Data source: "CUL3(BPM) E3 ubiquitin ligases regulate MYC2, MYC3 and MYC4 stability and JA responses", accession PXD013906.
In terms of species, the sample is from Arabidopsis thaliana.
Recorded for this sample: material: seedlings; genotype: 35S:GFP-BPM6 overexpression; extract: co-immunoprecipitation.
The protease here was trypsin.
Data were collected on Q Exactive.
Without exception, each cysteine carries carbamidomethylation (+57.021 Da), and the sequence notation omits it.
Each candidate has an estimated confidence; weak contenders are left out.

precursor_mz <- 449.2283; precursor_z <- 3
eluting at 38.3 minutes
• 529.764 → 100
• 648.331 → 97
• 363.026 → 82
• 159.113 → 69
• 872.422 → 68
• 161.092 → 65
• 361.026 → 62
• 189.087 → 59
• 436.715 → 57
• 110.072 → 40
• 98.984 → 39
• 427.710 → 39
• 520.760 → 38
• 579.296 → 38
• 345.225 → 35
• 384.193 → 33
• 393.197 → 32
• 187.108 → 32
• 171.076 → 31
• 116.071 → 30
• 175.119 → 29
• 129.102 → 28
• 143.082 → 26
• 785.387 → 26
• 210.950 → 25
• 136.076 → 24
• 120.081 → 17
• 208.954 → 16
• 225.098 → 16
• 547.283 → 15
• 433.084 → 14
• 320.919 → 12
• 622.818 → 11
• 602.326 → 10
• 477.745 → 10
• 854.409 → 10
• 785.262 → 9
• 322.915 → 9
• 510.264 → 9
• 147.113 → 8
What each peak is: 175.119 [y1 +R], 345.225 [y3 +AV], 547.283 [y5 +SD], 648.331 [y6 +T], 785.387 [y7 +H], 393.197 [y7++], 872.422 [y8 +S], 436.715 [y8++], 529.764 [y10++ +SV], 579.296 [y11++ +V], 622.818 [y12++ +S], 189.087 [b2 +TS], 384.193 [y7-H2O++], 854.409 [y8-H2O], 427.710 [y8-H2O++], 520.760 [y10-H2O++], 171.076 [b2-H2O], 161.092 [a2], 159.113 [internal SV-CO], 187.108 [internal SV], 225.098 [internal SH], 110.072 [imm H]
Proposed sequence: TSVSVSHTSDAVR
Confidence: almost certain, 99%
Competing matches: none
PTMs: none
Chemical formula: C54H92N18O22
Calculated monoisotopic mass: 1344.6634 Da
Precursor mass error: -0.2 ppm
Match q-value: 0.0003
Neutral mass: 1344.663 Da